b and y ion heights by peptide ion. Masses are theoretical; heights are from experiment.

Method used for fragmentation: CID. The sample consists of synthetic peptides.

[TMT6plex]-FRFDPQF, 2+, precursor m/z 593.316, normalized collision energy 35
(294.145) 2 y2
(391.198) 53 y3
(398.221) 85 b4++
(446.748) 2 b5++
(510.777) 12 b6++
(680.408) 1 b3
(795.435) 100 b4

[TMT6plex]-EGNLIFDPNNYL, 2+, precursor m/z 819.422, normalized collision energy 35
(620.304) 50 y5
(643.361) 18 b4
(735.331) 73 y6
(756.445) 73 b5
(882.399) 41 y7
(903.514) 100 b6
(995.483) 14 y8
(1018.541) 86 b7
(1343.679) 9 b10

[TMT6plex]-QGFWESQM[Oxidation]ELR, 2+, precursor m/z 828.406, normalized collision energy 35
(288.203) 39 y2
(346.673) 1 y5++
(358.229) 35 b1
(390.189) 2 y6++
(415.250) 17 b2
(417.246) 6 y3
(547.750) 3 y8++
(562.319) 31 b3
(564.281) 5 y4
(621.285) 7 y9++
(649.795) 4 y10++
(692.340) 12 y5
(748.398) 35 b4
(779.372) 100 y6
(877.441) 89 b5
(908.414) 16 y7
(964.473) 23 b6
(1092.531) 23 b7
(1094.494) 33 y8
(1239.567) 8 b8
(1241.562) 12 y9
(1298.583) 39 y10
(1368.609) 37 b9
(1481.693) 16 b10